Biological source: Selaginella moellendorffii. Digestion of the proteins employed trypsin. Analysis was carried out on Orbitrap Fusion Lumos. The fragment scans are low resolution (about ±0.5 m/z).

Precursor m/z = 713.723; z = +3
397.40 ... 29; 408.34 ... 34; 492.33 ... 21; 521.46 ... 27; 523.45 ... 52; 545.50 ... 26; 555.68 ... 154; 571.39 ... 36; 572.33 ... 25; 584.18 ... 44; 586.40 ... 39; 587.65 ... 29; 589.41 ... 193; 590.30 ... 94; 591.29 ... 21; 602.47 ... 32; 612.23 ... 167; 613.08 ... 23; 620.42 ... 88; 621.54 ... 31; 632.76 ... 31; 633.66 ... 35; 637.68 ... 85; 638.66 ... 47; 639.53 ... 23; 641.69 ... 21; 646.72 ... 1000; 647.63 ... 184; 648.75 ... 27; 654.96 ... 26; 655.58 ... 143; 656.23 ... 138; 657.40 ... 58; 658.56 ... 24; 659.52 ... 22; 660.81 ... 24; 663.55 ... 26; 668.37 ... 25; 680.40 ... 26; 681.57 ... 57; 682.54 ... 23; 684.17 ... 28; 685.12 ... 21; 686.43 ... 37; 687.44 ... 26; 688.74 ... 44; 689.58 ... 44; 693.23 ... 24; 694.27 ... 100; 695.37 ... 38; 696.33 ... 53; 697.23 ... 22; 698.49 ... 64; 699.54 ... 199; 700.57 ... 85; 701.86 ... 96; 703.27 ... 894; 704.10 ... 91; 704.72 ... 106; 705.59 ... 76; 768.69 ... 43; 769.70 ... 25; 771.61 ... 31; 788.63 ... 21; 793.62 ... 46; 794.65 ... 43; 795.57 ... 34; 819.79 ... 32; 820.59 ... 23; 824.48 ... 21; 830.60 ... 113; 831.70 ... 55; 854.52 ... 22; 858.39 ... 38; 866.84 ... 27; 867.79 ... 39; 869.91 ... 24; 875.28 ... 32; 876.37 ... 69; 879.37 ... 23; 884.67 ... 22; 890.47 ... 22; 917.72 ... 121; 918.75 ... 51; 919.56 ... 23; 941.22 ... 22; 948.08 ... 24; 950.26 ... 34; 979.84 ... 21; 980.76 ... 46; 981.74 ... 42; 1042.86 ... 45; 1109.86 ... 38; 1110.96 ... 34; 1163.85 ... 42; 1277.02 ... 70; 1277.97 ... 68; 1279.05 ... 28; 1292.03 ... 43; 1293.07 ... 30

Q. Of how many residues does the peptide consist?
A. 21 residues in total.

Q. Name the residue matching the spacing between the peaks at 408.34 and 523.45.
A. The residue mass of aspartate (D) is 115.03, which matches the gap of 115.11.

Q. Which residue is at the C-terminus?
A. Lysine, K.

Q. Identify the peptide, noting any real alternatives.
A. ADGTLKPIAIELSLPPDSSSK
Certainty: 0.95

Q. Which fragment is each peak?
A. b13-H2O++ (646.72); b14-H2O++ (703.27); y7-H2O (699.54); b12++ (612.23); b11++ (555.68); b13++ or a7 (655.58); y9 (917.72); y8 (830.60); y6 (620.42); y7-H2O 13C (700.57); y8 13C (831.70); y5 (523.45); y9 13C (918.75); b10 (980.76); b6 (586.40); b11 (1109.86); y4 (408.34); b11 13C (1110.96); y6 13C (621.54)

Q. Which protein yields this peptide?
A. Lipoxygenase (SELMODRAFT_170977, D8RF95), residues 442 to 462 (shared; other genes: 1).